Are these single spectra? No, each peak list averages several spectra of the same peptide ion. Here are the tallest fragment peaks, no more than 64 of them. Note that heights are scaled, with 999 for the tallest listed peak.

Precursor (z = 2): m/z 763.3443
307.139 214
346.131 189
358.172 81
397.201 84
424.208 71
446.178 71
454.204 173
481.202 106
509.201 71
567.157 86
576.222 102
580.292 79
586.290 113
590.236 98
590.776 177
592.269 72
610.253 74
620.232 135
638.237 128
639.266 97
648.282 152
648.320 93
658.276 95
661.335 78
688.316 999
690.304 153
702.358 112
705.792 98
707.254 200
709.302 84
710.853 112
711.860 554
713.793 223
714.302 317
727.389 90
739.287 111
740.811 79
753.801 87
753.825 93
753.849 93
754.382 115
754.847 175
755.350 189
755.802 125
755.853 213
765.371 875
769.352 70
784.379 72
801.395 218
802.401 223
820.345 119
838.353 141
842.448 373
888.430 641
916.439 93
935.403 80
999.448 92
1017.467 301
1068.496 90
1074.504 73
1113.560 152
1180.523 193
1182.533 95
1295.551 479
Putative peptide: VMDYESLPHFC[Carbamidomethyl]K - confident
Modified residues: carbamidomethylation on C11; Elemental formula: C68H100N16O20S2; Calculated monoisotopic mass: 1524.6741 Da; Explained intensity: 52%; Order not fixed by the main ion series: C11-K12
Assigned peaks:
  688.316 y5
  888.430 y7
  1295.551 y10
  714.302 y11^2 M+1
  1017.467 y8
  802.401 y6 M+1
  713.793 y11^2
  801.395 y6
  307.139 y2
  707.254 b6-18
  1180.523 y9
  346.131 b3
  590.776 y9^2
  454.204 y3
  648.282 y10^2
  838.353 b7
  620.232 b5-18
  638.237 b5
  820.345 b7-18
  481.202 a4
  639.266 y10-18^2
  999.448 y8-18
  935.403 b8
  610.253 b10^2
  784.379 y6-17
  509.201 b4

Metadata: Taxonomy: Zea mays. Fragmentation: CID.